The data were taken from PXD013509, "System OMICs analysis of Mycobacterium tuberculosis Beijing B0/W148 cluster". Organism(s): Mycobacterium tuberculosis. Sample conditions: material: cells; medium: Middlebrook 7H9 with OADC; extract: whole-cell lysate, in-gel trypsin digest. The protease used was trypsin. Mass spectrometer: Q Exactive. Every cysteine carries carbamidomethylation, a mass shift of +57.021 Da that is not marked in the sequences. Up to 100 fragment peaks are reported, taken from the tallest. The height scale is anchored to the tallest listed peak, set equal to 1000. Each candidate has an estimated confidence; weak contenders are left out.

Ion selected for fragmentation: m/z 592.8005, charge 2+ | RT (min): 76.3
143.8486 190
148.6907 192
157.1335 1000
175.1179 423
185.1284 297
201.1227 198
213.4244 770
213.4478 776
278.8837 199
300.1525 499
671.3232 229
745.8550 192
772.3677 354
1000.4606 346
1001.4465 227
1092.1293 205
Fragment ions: 175.1179 -> y1+, 671.3232 -> y5+, 772.3677 -> y6+, 1000.4606 -> y8+, 185.1284 -> b2+, 300.1525 -> b3+, 157.1335 -> a2+
Proposed peptide: ALDLTAYFDR [99%]
Mods: none
Calculated monoisotopic mass: 1183.5873 Da
Intensity explained: 52%
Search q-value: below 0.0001
From protein: Arylamine N-acetyltransferase (nat, P9WJI5)
Protein positions: 2-11
Taxon: Mycobacterium tuberculosis
Precursor neutral mass: 1183.586 Da